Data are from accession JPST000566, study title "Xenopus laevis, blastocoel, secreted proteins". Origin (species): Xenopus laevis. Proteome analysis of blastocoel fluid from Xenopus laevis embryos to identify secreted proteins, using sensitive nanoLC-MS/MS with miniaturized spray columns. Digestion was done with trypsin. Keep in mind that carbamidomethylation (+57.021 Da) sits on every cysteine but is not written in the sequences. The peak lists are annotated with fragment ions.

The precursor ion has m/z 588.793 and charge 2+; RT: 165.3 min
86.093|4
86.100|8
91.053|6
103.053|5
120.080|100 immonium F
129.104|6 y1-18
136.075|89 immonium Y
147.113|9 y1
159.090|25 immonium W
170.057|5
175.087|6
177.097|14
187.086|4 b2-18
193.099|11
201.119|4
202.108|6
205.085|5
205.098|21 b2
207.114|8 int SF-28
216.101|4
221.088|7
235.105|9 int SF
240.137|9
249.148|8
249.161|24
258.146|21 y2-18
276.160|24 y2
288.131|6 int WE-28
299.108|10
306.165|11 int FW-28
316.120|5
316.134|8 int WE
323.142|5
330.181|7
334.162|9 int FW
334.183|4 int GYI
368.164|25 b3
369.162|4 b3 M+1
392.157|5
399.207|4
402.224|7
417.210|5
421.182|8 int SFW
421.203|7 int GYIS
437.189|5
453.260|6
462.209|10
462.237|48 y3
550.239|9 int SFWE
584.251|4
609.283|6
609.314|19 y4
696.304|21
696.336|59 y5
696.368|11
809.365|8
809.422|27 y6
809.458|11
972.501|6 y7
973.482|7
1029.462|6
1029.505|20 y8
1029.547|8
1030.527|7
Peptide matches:
1) FGYISFWEK | firm, 99%
PTMs: none | Chemical formula: C60H77N11O14 | Matched intensity: 67% | Backbone bonds with an ion: 8 of 8 | Order taken from the database: none